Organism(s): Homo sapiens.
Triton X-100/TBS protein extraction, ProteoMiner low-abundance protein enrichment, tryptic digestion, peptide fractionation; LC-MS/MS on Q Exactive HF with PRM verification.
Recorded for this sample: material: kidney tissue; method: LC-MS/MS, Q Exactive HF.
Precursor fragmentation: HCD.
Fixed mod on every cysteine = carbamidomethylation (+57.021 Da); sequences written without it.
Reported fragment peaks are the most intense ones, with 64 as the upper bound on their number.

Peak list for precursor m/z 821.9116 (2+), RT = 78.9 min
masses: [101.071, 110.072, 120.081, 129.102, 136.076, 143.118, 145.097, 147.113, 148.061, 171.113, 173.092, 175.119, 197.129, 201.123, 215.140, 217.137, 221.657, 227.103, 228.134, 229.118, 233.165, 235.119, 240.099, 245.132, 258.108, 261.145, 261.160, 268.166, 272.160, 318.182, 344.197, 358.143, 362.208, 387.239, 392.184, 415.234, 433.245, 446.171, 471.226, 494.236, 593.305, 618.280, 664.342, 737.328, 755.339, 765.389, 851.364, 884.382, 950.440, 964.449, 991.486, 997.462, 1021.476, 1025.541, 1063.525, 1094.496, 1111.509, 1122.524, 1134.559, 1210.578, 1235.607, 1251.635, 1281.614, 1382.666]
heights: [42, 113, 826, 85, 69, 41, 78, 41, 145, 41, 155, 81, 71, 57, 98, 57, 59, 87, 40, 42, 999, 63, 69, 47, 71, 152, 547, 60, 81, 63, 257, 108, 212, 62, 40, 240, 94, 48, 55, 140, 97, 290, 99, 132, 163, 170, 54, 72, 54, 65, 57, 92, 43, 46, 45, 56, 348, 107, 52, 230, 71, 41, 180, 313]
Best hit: FLTAVNLEHPEMLE
Posterior probability: 0.99
Close rivals: none
Modifications: none | Chemical formula: C74H115N17O23S | Theoretical neutral mass: 1641.8072 Da | Precursor error: +0.9 ppm | Matched intensity: 79% | Neutral mass: 1641.809 Da | Residues the ladder does not order: F1-L2, P10-E11
Marked peaks: 110.072 = H immonium, 120.081 = F immonium, 143.118 = int(AV-CO), 145.097 = int(TA-CO), 148.061 = y1, 171.113 = int(AV), 173.092 = int(TA), 197.129 = int(LT-H2O), 215.140 = int(LT), 217.137 = int(ML-CO), 227.103 = int(PE), 228.134 = int(NL), 233.165 = a2, 235.119 = int(HP), 245.132 = int(ML), 261.145 = y2, 261.160 = b2, 272.160 = int(TAV), 344.197 = b3-H2O, 358.143 = int(PEM), 362.208 = b3, 392.184 = y3, 415.234 = b4-H2O, 433.245 = b4, 471.226 = int(PEML), 494.236 = int(NLEH), 618.280 = y5, 737.328 = y6-H2O, 755.339 = y6, 884.382 = y7, 997.462 = y8, 1025.541 = b9, 1111.509 = y9, 1210.578 = y10, 1251.635 = b11, 1281.614 = y11, 1382.666 = b12